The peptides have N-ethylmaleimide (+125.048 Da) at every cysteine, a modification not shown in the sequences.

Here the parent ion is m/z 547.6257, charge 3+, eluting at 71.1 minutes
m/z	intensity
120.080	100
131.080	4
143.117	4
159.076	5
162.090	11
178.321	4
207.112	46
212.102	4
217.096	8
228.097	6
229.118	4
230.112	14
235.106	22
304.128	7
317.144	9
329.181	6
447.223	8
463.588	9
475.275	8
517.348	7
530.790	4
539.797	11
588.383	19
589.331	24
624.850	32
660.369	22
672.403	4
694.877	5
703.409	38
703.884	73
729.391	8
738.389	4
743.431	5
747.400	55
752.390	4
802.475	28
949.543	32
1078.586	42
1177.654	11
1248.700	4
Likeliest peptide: FSSAAVEFVDATLRK
Confidence in the match: 0.99
Elemental formula: C74H117N19O23
Mass error: -1.0 ppm
Matched intensity: 92%
Cleavages seen: 11 of 14
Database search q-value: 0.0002
Protein: BY PROTMAP: gi|472585702|gb|EMS23253.1| mitogen-activated protein kinase kinase 1 [Rhodosporidium toruloides NP11] gi|647400611|emb|CDR46244.1| RHTO0S12e01992g1_1 [Rhodosporidium toruloides] (FGENESH: predicted gene_14.184, A0A0K3CP79)
Position in protein: 448-462
Matched peaks:
120.080	100	F immonium
131.080	4	int SA-CO
143.117	4	unassigned
159.076	5	int SA
162.090	11	unassigned
178.321	4	unassigned
207.112	46	a2
212.102	4	int SAA-H2O
217.096	8	b2-H2O
228.097	6	unassigned
229.118	4	int VE
230.112	14	int SAA
235.106	22	b2
304.128	7	b3-H2O
317.144	9	int SSAA
329.181	6	int SAAV
447.223	8	int AVEF
463.588	9	unassigned
475.275	8	y8²⁺
517.348	7	y4
530.790	4	y9-H2O²⁺
539.797	11	y9²⁺
588.383	19	y5
589.331	24	y10²⁺
624.850	32	y11²⁺
660.369	22	y12²⁺
672.403	4	unassigned
694.877	5	y13-H2O²⁺
703.409	38	y6
703.884	73	y13²⁺
729.391	8	unassigned
738.389	4	y14-H2O²⁺
743.431	5	unassigned
747.400	55	y14²⁺
752.390	4	unassigned
802.475	28	y7
949.543	32	y8
1078.586	42	y9
1177.654	11	y10
1248.700	4	y11

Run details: The study's record names Yarrowia lipolytica and Rhodotorula toruloides. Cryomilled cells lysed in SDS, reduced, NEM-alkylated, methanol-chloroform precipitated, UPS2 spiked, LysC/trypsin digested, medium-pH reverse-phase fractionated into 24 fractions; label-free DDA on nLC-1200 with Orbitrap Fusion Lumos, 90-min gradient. Recorded for this sample: strain: IFO0880; material: cells; method: label-free data-dependent acquisition, Orbitrap Fusion Lumos. Enzymatic digestion was performed using trypsin. The fragmentation method was HCD.